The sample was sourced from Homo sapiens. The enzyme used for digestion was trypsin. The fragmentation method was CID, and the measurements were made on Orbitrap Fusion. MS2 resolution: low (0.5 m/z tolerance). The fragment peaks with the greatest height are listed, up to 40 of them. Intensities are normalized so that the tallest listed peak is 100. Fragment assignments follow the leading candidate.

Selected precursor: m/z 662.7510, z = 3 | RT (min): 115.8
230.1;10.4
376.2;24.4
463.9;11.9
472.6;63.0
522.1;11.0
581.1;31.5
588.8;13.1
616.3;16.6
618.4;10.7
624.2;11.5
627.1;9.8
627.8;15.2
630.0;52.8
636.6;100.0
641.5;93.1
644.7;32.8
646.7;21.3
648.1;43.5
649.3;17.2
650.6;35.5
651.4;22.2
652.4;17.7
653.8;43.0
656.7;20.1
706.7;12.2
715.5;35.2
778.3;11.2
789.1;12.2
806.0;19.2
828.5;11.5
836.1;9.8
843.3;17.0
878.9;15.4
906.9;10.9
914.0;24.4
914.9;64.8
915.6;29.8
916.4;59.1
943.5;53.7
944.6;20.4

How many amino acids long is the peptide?
Residues: 11.

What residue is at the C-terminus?
K, lysine.

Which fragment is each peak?
y1: 376.2
y4: 943.5
y7²⁺: 636.6
b3: 616.3
b10²⁺: 806.0
y3-H2O: 828.5
b6-H2O²⁺: 463.9
b9-H2O²⁺: 618.4
b6²⁺ or y4²⁺: 472.6
y5²⁺ or b7²⁺: 522.1
b4 or y2-H2O: 715.5
b5 or y10²⁺: 843.3
precursor-H2O³⁺: 656.7
y4+i: 944.6

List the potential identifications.
[TMT6plex]-AEWVQTVPLK[TMT6plex]K[TMT6plex]
Reliability: 0.99
Next best: none

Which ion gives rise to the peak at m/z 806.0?
The ion observed at m/z 806.0 is b10²⁺. It represents the first 10 residues (AEWVQTVPLK), charge 2+.

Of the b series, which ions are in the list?
b3 and b10.